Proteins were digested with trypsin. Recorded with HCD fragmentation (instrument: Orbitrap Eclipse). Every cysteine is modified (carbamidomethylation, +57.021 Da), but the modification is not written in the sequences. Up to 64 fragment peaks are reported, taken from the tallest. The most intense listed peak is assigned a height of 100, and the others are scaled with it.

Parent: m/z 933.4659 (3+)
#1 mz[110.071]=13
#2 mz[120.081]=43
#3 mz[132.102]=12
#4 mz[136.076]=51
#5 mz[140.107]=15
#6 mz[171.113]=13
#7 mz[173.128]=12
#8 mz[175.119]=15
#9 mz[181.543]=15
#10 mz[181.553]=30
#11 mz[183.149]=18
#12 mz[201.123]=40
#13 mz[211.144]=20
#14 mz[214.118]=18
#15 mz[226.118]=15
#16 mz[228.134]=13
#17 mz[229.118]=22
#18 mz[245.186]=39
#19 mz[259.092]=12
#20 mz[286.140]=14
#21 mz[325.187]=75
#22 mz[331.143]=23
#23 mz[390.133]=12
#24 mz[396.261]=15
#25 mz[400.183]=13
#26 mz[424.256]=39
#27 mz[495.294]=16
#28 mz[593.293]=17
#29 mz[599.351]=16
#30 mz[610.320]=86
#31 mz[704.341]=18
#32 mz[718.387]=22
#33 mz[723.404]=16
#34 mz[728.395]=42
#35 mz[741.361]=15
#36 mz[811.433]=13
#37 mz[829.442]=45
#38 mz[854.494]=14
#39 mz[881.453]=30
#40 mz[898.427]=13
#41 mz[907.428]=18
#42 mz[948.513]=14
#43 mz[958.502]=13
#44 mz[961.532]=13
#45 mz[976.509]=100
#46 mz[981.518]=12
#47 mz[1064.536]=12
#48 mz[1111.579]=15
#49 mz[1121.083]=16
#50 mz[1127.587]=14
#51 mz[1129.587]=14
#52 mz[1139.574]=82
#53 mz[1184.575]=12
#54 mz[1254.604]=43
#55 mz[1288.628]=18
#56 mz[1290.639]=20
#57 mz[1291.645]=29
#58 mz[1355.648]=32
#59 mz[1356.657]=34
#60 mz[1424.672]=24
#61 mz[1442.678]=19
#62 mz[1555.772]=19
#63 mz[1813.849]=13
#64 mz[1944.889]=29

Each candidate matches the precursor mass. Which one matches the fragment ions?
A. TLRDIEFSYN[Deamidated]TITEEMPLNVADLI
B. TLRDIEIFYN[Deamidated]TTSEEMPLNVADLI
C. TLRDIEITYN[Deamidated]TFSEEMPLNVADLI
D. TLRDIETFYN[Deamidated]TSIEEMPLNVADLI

Answer: D
Matched fragment ions of the b and y series: 10 for A, 10 for B, 10 for C and 16 for D.

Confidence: 99%
Peaks accounted for:
120.081,Imm-F
132.102,y1
136.076,Imm-Y
171.113,int(VA)
173.128,int(SI-28)
183.149,int(PL-28)
201.123,int(SI)
211.144,int(PL)
214.118,int(NV)
228.134,int(LN)
229.118,int(DI)
245.186,y2
259.092,int(EE)
286.140,int(VAD)
325.187,int(PLN)
390.133,int(EEM)
400.183,int(NVAD)
424.256,int(PLNV)
495.294,int(PLNVA)
599.351,b5
610.320,int(PLNVAD)
728.395,b6
811.433,b7-18
829.442,b7
854.494,y8
898.427,b15-18^2
907.428,b15^2
948.513,a8
958.502,b8-18
976.509,b8
1111.579,a9
1139.574,b9
1184.575,b20^2
1254.604,b10
1355.648,b11
1356.657,b11 M+1
1424.672,b12-18
1442.678,b12
1555.772,b13
1813.849,b15
1944.889,b16